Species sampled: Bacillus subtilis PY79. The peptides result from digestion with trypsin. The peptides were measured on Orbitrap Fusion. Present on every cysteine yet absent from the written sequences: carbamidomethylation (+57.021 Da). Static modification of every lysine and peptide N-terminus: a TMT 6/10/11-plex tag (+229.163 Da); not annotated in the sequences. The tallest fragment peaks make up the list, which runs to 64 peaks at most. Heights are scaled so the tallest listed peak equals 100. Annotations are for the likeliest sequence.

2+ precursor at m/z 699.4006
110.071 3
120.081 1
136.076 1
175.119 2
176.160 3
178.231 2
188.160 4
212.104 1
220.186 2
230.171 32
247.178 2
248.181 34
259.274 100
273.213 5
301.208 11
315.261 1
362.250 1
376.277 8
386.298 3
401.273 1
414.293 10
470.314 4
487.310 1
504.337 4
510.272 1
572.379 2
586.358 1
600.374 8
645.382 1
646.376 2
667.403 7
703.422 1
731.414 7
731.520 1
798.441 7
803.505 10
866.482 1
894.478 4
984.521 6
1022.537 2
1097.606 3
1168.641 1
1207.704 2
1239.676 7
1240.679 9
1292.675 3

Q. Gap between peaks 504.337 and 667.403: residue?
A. Observed 163.066, residue mass 163.063, matched to tyrosine (Y).

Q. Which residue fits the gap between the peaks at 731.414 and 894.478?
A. With a residue mass of 163.063, tyrosine (Y) matches the gap of 163.064.

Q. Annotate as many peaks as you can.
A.
376.277: y1
504.337: y2
667.403: y3
798.441: y4
984.521: y5
1097.606: y6
301.208: b1
414.293: b2
600.374: b3
731.414: b4
894.478: b5
1022.537: b6
487.310: y2-17
273.213: a1
386.298: a2
572.379: a3
703.422: a4
866.482: a5
136.076: Y immonium
230.171: tag ion

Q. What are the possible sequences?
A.
* ALWMYQK - highly likely, 90%

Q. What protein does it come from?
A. Acetoin:2,6-dichlorophenolindophenol oxidoreductase subunit alpha (acoA, O31404), residues 16 to 22.

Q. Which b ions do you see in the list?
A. b1, b2, b3, b4, b5 and b6.